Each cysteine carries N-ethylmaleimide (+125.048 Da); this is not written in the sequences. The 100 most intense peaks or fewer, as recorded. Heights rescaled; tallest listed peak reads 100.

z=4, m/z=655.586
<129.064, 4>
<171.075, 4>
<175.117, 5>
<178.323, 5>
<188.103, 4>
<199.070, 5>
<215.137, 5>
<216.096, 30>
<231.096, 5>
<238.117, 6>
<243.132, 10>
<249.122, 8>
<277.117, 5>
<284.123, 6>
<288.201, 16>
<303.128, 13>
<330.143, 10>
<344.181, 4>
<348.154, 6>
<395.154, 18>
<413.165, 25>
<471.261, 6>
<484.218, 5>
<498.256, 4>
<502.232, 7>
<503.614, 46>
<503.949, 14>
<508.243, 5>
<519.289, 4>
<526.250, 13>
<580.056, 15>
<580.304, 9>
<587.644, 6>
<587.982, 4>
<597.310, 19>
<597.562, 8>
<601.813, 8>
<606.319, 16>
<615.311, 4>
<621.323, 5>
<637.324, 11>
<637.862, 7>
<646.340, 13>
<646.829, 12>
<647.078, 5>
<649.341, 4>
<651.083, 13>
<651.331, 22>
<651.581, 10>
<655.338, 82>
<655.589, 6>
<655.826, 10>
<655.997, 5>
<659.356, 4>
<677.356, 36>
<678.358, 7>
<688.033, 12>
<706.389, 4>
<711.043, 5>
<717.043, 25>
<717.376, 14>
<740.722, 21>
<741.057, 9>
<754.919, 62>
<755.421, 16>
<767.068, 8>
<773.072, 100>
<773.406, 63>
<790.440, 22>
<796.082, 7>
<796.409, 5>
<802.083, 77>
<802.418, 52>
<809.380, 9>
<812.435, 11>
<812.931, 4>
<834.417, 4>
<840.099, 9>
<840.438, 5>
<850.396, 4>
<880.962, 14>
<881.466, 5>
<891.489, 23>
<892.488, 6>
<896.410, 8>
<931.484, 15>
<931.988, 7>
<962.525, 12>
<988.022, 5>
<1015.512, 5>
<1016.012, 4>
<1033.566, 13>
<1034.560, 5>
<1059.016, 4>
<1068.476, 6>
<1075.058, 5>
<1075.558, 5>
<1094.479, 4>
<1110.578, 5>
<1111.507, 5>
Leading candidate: TNSPASSLTHDPHLNIRPYTEIR
Assignment confidence: 0.99
Modified residues: none; Calculated mass: 2618.3201 Da; Cleavages seen: 15 of 22; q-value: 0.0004; Protein match: L-ornithine N(5)-monooxygenase [NAD(P)H] (FGENESH: predicted gene_15.170, A0A0K3CPW6); Observed mass: 2618.315 Da
Fragment annotation: y20^3 = 773.072, y21^3 = 802.083, y20^3 isotope = 773.406, y12^2 = 754.919, y21^3 isotope = 802.418, y12^3 = 503.614, b2 = 216.096, y18^3 = 717.043, prec-NH3^4 = 651.331, y19^3 = 740.722, y12^2 isotope = 755.421, y2 = 288.201, y20^4 = 580.056, y15^2 = 931.484, y18^3 isotope = 717.376, y12^3 isotope = 503.949, y14^2 = 880.962, prec-H2O^4 = 651.083, b3 = 303.128, y17^3 = 688.033, y13^2 = 812.435, prec-NH3^4 isotope = 651.581, internal-EI = 243.132, y19^3 isotope = 741.057, y22^3 = 840.099, y20^4 isotope = 580.304, y21^4 = 601.813, y15^2 isotope = 931.988, y10^2 = 637.862, y14^3 = 587.644, y11^3 = 471.261, prec^4 = 655.589, y14^2 isotope = 881.466, y16^2 = 988.022, y22^3 isotope = 840.438, internal-TE = 231.096, internal-LT = 215.137, y18^2 isotope = 1075.558, b11 = 1111.507, y15^3 = 621.323, b2-NH3 = 199.070, y18^2 = 1075.058, y1 = 175.117, y19^2 = 1110.578, internal-TEI = 344.181, b11-NH3 = 1094.479, b16-H2O^2 = 834.417, y11^2 = 706.389, y13^2 isotope = 812.931, y14^3 isotope = 587.982, a2 = 188.103

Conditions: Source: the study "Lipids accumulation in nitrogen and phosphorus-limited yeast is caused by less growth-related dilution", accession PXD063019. Species in the dataset: Yarrowia lipolytica and Rhodotorula toruloides. The sample: strain: IFO0880; material: cells; method: label-free data-dependent acquisition, Orbitrap Fusion Lumos. The digestion used trypsin. Fragmented by HCD.